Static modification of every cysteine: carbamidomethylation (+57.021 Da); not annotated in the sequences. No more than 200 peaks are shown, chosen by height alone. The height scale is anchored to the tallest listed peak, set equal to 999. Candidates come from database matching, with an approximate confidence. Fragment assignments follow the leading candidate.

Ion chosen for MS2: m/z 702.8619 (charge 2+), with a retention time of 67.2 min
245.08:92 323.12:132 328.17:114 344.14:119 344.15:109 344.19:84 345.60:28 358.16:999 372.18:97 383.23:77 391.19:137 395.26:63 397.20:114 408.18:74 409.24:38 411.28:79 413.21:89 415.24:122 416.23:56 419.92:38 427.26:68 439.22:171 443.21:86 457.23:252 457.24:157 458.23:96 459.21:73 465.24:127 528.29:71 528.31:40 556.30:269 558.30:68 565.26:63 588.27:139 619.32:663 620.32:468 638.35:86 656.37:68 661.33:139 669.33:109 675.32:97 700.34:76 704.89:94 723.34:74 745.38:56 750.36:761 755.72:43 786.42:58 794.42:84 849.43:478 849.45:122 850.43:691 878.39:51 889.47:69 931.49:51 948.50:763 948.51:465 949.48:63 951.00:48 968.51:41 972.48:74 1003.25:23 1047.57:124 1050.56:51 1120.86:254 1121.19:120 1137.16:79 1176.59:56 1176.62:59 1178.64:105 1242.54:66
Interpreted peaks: y3 344.19 | y4 415.24 | y6 619.32 | y7 750.36 | y8 849.43 | y9 948.50 | y10 1047.57 | y11 1176.62 | b3 358.16 | b4 457.23 | b5 556.30 | b7 786.42 | y9-NH3 931.49 | b4-H2O 439.22 | b9-H2O 972.48 | internal DE 245.08 | internal EVVV 427.26 | b4 iso1 458.23 | y6 iso1 620.32
Best candidate: LDEVVVMGFAS[Dehydrated]QK (very likely, 85%)
Elemental formula: C63H101N15O19S
Calculated monoisotopic mass: 1403.7119 Da
Precursor error: -1.9 ppm
Explained intensity: 51%
Bond coverage: 8 of 12
Organism: Flavobacterium johnsoniae
Precursor neutral mass: 1403.709 Da
Order not shown by the fragments: L1-D2, G8-F9, S11-K13

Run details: organism=Flavobacterium johnsoniae. The sample: medium: CYE medium. Enzyme used for proteolysis: trypsin. Acquisition was done on timsTOF Pro.